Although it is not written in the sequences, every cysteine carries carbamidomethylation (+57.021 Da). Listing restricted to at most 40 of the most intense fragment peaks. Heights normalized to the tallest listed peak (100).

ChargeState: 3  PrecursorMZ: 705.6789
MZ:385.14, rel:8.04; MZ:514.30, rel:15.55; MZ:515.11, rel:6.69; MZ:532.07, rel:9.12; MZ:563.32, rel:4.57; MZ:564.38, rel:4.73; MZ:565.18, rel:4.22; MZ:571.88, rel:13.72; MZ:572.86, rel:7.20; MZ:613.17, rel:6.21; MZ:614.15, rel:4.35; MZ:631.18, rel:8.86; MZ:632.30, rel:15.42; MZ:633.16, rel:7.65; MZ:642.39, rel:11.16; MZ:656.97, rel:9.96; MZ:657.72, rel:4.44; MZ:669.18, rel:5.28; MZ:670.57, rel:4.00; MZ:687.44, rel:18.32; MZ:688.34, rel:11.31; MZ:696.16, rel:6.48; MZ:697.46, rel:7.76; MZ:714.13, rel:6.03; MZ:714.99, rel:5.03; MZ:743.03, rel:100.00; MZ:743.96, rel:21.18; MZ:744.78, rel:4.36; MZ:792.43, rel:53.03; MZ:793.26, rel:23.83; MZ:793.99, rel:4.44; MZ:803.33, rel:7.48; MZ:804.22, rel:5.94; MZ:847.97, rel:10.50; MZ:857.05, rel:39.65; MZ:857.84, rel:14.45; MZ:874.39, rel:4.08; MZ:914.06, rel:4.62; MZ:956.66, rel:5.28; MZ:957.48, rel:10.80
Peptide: SDSLEVGN(deam)AVNPKPSDNDKK
Reliability: 0.85
Lower-ranked matches: SDSLEVGNAVNPKPSDN(deam)DKK (confidence 0.05)
The fragments leave the site open.
Mods: deamidation on N8; Formula: C87H143N25O36; Calculated mass: 2114.0128 Da; Mass error: +1.0 ppm; Matched intensity: 56%; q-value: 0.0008; Precursor neutral mass: 2114.015 Da
Fragment matches for the first candidate:
* 385.14 = b(4)-H2O
* 514.30 = b(5)-H2O
* 515.11 = b(5)-H2O isotope
* 532.07 = b(5)
* 571.88 = y(10)²⁺ or y(16)³⁺
* 631.18 = b(6)
* 656.97 = y(12)²⁺ or b(13)²⁺
* 743.03 = y(14)²⁺
* 792.43 = y(15)²⁺
* 847.97 = y(16)-H2O²⁺
* 857.05 = y(16)²⁺
* 874.39 = b(9)
* 957.48 = y(18)²⁺

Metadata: The proteins had been digested by trypsin. Peptides were fragmented with CID. Fragment tolerance: 0.5 m/z.